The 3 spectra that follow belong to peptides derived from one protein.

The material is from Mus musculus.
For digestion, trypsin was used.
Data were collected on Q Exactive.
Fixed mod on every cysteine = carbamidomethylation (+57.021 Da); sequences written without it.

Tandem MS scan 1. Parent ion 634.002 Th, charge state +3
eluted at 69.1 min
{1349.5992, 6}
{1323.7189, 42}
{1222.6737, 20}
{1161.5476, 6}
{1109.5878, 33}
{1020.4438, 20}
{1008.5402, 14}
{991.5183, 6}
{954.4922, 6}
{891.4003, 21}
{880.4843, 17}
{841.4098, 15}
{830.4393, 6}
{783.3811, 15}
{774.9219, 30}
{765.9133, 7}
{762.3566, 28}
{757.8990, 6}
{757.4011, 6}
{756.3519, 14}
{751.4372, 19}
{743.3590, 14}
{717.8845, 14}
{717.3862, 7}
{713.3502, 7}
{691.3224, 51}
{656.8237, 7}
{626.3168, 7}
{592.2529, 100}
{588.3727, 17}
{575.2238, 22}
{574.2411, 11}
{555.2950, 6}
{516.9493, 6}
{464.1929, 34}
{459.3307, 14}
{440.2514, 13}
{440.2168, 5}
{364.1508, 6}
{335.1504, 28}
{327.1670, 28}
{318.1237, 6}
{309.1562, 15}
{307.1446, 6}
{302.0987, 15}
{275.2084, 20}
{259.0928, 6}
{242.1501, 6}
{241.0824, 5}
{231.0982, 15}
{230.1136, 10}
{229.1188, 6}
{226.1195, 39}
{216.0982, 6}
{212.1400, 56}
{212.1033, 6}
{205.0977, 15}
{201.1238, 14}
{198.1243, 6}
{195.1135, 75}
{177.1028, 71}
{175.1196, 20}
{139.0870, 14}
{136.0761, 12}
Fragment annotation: 275.2084: y2; 459.3307: y4; 588.3727: y5; 751.4372: y6; 880.4843: y7; 1008.5402: y8; 1109.5878: y9; 555.2950: y9^2+; 1222.6737: y10; 1323.7189: y11; 774.9219: y13^2+; 516.9493: y13^3+; 205.0977: b2; 991.5183: y8-NH3; 717.3862: y12-H2O^2+; 717.8845: y12-NH3^2+; 765.9133: y13-H2O^2+; 177.1028: a2; 309.1562: int(PQT-H2O); 327.1670: int(PQT); 364.1508: int(YEA); 440.2514: int(PQTI); 136.0761: imm. Y
Candidates, best first:
#1 GFFPQTITQEYEAIKK	99%

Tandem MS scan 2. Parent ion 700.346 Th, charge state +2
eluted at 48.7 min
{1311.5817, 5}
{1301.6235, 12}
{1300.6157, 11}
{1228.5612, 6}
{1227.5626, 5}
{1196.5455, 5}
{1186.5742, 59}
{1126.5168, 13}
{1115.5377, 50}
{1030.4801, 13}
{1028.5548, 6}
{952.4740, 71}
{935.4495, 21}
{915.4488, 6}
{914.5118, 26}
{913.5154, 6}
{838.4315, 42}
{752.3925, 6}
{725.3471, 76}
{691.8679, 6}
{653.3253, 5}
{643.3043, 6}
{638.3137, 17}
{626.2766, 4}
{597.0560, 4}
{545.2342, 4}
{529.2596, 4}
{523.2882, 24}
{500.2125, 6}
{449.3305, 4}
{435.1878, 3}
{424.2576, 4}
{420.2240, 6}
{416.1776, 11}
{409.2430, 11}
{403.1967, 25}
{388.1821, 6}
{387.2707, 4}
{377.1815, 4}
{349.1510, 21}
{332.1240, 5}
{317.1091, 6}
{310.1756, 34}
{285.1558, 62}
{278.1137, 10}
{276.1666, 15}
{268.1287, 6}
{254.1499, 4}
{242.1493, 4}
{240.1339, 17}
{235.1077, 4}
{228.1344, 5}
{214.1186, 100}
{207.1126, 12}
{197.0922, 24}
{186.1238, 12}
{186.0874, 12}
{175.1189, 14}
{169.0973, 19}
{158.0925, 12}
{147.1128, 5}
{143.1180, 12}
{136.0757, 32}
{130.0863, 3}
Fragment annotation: 147.1128: y1; 310.1756: y2; 409.2430: y3; 523.2882: y4; 638.3137: y5; 725.3471: y6; 838.4315: y7; 952.4740: y8; 1115.5377: y9; 1186.5742: y10; 1300.6157: y11; 214.1186: b2; 285.1558: b3; 130.0863: y1-NH3; 935.4495: y8-NH3; 197.0922: b2-NH3; 268.1287: b3-NH3; 545.2342: b5-NH3; 186.1238: a2; 158.0925: int(NA-CO); 186.0874: int(NA); 207.1126: int(AY-CO); 228.1344: int(NL); 235.1077: int(AY); 278.1137: int(YN); 317.1091: int(SDN); 349.1510: int(NAY); 377.1815: int(NVY); 416.1776: int(SDNV); 136.0757: imm. Y; 1301.6235: y11 iso1
Candidates, best first:
#1 VNAYNLSDNVYK	99%

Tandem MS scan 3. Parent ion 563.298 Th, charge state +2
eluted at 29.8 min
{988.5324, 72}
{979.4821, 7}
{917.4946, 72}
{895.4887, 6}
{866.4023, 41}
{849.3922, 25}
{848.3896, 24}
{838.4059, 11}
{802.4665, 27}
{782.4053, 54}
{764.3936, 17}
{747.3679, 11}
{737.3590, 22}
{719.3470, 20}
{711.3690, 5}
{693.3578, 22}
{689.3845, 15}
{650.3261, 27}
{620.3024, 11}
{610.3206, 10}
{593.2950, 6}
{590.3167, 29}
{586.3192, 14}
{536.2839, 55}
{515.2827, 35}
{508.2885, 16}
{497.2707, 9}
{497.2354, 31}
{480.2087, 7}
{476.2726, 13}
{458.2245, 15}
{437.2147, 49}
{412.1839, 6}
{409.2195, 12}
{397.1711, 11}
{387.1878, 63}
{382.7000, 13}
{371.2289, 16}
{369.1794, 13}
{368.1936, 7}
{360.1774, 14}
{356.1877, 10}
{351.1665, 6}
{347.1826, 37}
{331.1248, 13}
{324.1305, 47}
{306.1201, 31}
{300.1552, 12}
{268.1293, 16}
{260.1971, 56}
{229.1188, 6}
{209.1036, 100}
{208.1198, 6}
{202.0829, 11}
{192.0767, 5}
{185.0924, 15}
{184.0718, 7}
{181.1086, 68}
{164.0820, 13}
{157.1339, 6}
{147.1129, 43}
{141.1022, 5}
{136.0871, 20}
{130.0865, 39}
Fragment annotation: 147.1129: y1; 260.1971: y2; 476.2726: y4; 590.3167: y5; 689.3845: y6; 802.4665: y7; 917.4946: y8; 988.5324: y9; 209.1036: b2; 324.1305: b3; 437.2147: b4; 536.2839: b5; 650.3261: b6; 737.3590: b7; 369.1794: b7^2+; 866.4023: b8; 979.4821: b9; 130.0865: y1-NH3; 371.2289: y3-H2O; 306.1201: b3-H2O; 719.3470: b7-H2O; 360.1774: b7-H2O^2+; 848.3896: b8-H2O; 181.1086: a2; 409.2195: a4; 508.2885: a5; 838.4059: a8; 184.0718: int(NS-H2O); 202.0829: int(NS); 229.1188: int(DL); 300.1552: int(ADL); 331.1248: int(NSE); 849.3922: b8-H2O iso1
Candidates, best first:
#1 HADLVNSELK	99%

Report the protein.
Nebulin (Neb, A0A571BF58).